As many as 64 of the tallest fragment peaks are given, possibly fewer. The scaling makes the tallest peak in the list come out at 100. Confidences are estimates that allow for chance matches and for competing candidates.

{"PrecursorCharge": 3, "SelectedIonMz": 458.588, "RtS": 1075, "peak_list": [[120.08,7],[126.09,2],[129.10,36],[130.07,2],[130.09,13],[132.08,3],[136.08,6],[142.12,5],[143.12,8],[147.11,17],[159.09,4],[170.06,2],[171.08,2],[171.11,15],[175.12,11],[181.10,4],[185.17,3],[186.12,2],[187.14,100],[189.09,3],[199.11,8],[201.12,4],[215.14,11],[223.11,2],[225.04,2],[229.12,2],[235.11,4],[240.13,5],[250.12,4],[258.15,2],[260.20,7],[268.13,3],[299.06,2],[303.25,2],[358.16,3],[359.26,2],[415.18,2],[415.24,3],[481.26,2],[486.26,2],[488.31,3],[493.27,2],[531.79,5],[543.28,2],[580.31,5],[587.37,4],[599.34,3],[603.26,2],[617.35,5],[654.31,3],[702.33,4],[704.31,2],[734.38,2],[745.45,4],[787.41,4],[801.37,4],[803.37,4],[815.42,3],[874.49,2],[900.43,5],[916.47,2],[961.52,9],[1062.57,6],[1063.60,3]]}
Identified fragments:
- 147.11: y1+
- 260.20: y2+
- 359.26: y3+
- 488.31: y4+
- 617.35: y5+
- 745.45: y6+
- 874.49: y7+
- 961.52: y8+
- 481.26: y8++
- 1062.57: y9+
- 531.79: y9++
- 580.31: y10++
- 215.14: b2+
- 129.10: y1-H2O+
- 130.09: y1-NH3+
- 599.34: y5-H2O+
- 187.14: a2+
- 171.08: internal TS-H2O
- 171.11: internal PT-CO
- 181.10: internal PT-H2O
- 189.09: internal TS
- 199.11: internal PT
- 201.12: internal EV-CO
- 229.12: internal EV
- 240.13: internal EK-H2O
- 258.15: internal EK
- 358.16: internal EEV
- 415.18: internal PTSE
- 486.26: internal KEEV
- 543.28: internal PTSEK
Possible sequences:
1. TLPTSEKEEVIK | 0.99
Modifications: none
Monoisotopic mass: 1372.7450 Da
Explained intensity: 69%
Neutral mass: 1372.742 Da
Cleavage: one end was not made by the enzyme
Stretches of unproven order: T1-L2

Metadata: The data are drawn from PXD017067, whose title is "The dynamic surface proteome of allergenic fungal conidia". The study profiles surface-exposed and secreted proteins of allergenic fungal conidia by trypsin shaving, comparing the Aspergillus fumigatus surface proteome across growth temperatures and germination stages, and extends the comparison to Alternaria alternata, Penicillium rubens and Cladosporium herbarum. Sample details: organism: Alternaria alternata; material: resting conidia. Protease for the digest: trypsin. Instrument: Q Exactive.